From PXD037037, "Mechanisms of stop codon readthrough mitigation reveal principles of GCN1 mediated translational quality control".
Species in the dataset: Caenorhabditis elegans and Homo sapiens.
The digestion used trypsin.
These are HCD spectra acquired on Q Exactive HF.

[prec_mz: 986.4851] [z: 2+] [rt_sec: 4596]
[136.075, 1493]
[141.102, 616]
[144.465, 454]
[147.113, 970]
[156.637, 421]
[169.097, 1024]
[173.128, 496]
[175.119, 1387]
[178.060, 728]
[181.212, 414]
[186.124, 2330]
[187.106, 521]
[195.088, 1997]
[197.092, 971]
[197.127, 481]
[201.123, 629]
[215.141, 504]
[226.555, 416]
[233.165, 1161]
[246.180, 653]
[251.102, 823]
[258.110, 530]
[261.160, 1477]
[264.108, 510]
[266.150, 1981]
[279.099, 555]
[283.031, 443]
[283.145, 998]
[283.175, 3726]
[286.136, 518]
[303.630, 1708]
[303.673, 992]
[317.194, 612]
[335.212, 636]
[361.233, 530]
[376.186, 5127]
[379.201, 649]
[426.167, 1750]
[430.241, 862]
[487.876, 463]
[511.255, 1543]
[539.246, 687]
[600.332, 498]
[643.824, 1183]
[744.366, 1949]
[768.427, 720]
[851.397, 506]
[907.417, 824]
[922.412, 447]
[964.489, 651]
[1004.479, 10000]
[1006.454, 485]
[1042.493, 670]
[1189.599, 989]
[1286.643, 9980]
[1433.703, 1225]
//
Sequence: LFDYFPK(+57.02)PYPNSEAAR
Confidence: 0.90
Elemental formula: C93H130N22O26
Theoretical neutral mass: 1970.9527 Da
Explained intensity: 63%
Backbone bonds with an ion: 10 of 15
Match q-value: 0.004
From protein: Cytochrome c1, heme protein, mitochondrial (CYC1, P08574)
Position in protein: 171-186
Species: Homo sapiens
Residues the ladder does not order: L1-F2, P10-E13
Fragment ions:
136.075  imm Y
175.119  y(1)+
233.165  a(2)+
251.102  DY-CO internal
261.160  b(2)+
279.099  DY internal
283.175  PK(+57.02) internal
317.194  y(3)+
376.186  b(3)+
426.167  FDY internal
430.241  FPK(+57.02) internal
511.255  a(4)+
539.246  b(4)+
643.824  y(11)++
744.366  y(7)+
907.417  y(8)+
1004.479  y(9)+
1189.599  y(10)+
1286.643  y(11)+
1433.703  y(12)+